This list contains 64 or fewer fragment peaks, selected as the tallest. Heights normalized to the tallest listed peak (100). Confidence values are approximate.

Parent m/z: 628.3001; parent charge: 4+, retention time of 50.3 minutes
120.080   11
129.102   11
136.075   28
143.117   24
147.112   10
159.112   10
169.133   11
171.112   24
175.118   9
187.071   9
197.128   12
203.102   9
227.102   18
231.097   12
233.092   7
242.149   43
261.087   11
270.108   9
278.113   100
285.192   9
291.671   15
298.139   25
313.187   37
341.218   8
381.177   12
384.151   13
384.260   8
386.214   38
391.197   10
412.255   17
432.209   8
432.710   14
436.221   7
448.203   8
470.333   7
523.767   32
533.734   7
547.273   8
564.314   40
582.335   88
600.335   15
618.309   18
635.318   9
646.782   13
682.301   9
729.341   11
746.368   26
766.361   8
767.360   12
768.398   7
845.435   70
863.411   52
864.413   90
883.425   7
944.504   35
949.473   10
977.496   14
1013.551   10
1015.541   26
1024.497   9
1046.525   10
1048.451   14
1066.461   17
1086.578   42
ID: SVEM[Oxidation]HHESIPEATPGDNVGFNVK
Confidence: 80%
Could also be: SVEMH[Oxidation]HESIPEATPGDNVGFNVK (5%); SVEMHH[Oxidation]ESIPEATPGDNVGFNVK (5%)
Neutral mass: 2509.171 Da
Labelled peaks (first sequence): 147.112 is y1 | 564.314 is y5 | 949.473 is y9 | 1046.525 is y10 | 523.767 is y10²⁺ | 1024.497 is y19²⁺ | 1066.461 is b9 | 533.734 is b9²⁺ | 646.782 is b11²⁺ | 682.301 is b12²⁺ | 129.102 is y1-H2O | 298.139 is b3-H2O | 1048.451 is b9-H2O | 159.112 is a2 | 120.080 is imm. F

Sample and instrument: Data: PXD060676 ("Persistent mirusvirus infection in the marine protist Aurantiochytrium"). Sample details: organism: Aurantiochytrium limacinum; strain: ATCC MYA-1381. enzyme=trypsin. MS2 spectra: HCD, acquired on Orbitrap Fusion Lumos.